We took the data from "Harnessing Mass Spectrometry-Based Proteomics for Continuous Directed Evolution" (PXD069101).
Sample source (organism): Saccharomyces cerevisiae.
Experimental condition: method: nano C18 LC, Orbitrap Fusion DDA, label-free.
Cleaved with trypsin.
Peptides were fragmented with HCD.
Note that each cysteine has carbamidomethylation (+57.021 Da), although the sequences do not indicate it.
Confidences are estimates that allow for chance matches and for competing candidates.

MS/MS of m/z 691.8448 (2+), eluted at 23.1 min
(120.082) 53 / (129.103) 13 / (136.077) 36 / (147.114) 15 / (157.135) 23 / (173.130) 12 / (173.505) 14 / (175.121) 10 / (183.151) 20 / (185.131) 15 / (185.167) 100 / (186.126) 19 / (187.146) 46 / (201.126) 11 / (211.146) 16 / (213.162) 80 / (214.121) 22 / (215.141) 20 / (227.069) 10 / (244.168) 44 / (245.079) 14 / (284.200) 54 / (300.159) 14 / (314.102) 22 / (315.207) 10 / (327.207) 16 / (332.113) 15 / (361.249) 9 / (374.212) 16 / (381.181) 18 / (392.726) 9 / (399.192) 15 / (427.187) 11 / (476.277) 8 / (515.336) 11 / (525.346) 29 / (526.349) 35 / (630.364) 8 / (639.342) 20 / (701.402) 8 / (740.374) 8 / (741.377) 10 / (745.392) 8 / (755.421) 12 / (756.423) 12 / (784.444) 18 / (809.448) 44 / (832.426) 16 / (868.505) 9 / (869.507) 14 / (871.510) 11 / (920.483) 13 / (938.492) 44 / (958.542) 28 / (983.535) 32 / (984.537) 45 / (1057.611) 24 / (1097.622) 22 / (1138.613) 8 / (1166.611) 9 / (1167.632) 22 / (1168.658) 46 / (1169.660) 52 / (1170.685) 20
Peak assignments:
| m/z | ion |
|---|---|
| 938.49 | y8 |
| 809.45 | y7 |
| 136.08 | immonium Y |
| 314.10 | b3-H2O |
| 639.34 | y5 |
| 147.11 | y1 |
| 332.11 | b3 |
| 245.08 | b2 |
| 129.10 | y1-H2O |
| 920.48 | y8-H2O |
| 427.19 | b4-H2O |
| 227.07 | b2-H2O |
| 361.25 | y3 |
| 476.28 | y4 |
| 1138.61 | y10 |
Sequences that fit:
* EDSIEGIYDTLK, 0.99
Modifications: none
Calculated monoisotopic mass: 1381.6613 Da
Mass error: +9.9 ppm
Protein match: Ribonucleoside-diphosphate reductase large chain 1 (RNR1, P21524)
Neutral mass: 1381.675 Da